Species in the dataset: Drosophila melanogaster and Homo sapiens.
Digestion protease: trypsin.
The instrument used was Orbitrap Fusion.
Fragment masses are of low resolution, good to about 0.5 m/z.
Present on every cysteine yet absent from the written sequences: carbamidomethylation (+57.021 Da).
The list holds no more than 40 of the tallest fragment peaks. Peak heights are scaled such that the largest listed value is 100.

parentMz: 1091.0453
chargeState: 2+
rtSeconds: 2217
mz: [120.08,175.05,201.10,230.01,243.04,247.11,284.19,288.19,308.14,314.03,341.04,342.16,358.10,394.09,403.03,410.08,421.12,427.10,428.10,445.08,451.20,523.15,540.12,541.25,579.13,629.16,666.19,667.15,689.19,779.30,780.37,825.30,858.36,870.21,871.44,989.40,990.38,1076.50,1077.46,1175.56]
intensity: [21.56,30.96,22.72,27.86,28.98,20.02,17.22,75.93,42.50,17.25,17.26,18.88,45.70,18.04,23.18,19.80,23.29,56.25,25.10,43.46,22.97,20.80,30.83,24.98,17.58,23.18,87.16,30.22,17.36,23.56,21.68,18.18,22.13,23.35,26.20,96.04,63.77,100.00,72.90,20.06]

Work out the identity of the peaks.
175.05,y1
288.19,y2
451.20,y3
579.13,y4
666.19,y5
779.30,y6
989.40,y8
1076.50,y9
1175.56,y10
230.01,b2
358.10,b3
445.08,b4
341.04,b3-NH3
427.10,b4-H2O
540.12,b5-H2O
120.08,imm(F)
667.15,y5 isotope
990.38,y8 isotope
1077.46,y9 isotope

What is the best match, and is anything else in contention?
DNQSLFGDEVSPLLSQYIR, probability 0.99

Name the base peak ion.
Ion y9 is the peak at m/z 1076.50: the last 9 residues (SPLLSQYIR), charge 1+.